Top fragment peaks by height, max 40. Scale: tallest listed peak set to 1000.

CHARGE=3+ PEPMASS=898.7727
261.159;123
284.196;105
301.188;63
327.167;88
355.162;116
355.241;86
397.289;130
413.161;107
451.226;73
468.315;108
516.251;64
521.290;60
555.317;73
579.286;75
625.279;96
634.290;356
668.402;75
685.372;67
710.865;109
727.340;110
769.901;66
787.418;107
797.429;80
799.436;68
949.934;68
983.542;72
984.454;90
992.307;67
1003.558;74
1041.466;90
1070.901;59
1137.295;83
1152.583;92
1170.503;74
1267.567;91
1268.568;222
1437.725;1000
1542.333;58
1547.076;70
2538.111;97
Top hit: LVALAEAEPEQLYPEGEGAFEFER
ID confidence: fairly confident, 90%
Mods: none; Calculated mass: 2693.2861 Da; Precursor mass error: +3.8 ppm; Cleavages seen: 10 of 23; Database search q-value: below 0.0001; Protein match: Cell division protein ZapE (zapE, A0A0H3CC45); Precursor neutral mass: 2693.296 Da; Stretches of unproven order: L1-A3, L4-A5, E6-A7, P9-Y13, E17-A19, F20-E21, F22-R24
Peak assignments:
284.196 b3
355.162 y5-H2O^2+
451.226 y3
468.315 b5
625.279 y11-H2O^2+
634.290 y11^2+
668.402 b7
727.340 y5
797.429 b8
984.454 y8
1041.466 y9
1170.503 y10
1267.567 y11

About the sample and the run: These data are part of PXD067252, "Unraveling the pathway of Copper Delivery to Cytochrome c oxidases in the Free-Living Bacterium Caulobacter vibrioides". Biological source: Caulobacter vibrioides NA1000. Conditions of this sample: strain: NA1000; material: whole cells. Digestion was done with trypsin. Measured on timsTOF Pro.